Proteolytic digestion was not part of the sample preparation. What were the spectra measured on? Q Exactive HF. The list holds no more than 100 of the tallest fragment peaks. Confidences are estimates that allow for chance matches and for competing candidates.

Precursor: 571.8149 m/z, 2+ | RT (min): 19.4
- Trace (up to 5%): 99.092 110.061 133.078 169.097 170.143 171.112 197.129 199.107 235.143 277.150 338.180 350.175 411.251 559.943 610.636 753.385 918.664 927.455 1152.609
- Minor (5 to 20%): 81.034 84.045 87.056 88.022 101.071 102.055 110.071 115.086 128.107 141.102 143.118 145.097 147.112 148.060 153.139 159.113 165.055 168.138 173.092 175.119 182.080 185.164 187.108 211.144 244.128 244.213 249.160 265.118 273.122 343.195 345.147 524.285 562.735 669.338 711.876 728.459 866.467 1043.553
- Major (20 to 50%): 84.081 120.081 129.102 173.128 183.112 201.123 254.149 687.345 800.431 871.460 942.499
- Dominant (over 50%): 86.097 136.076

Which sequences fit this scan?
1. VTAALYSVYR	0.99

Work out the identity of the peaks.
{"L/I immonium": 86.10, "Y immonium": 136.08, "y5": 687.35, "y8": 942.50, "a2": 173.13, "b2-H2O": 183.11, "b3-H2O": 254.15, "y7": 871.46, "b2": 201.12, "y6": 800.43, "y4": 524.29, "int(SV-CO)": 159.11, "int(SV)": 187.11, "int(TAA)": 244.13, "y1": 175.12, "int(TA)": 173.09, "y9": 1043.55, "int(TA-CO)": 145.10, "b4": 343.20, "y5-H2O": 669.34, "y2": 338.18, "int(SV-H2O)": 169.10}

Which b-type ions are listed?
b2 and b4.

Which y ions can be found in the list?
y1, y2, y4, y5, y6, y7, y8 and y9.

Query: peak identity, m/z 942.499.
m/z: 942.499 | Ion: y8 | Description: the last 8 residues (AALYSVYR), charge 1+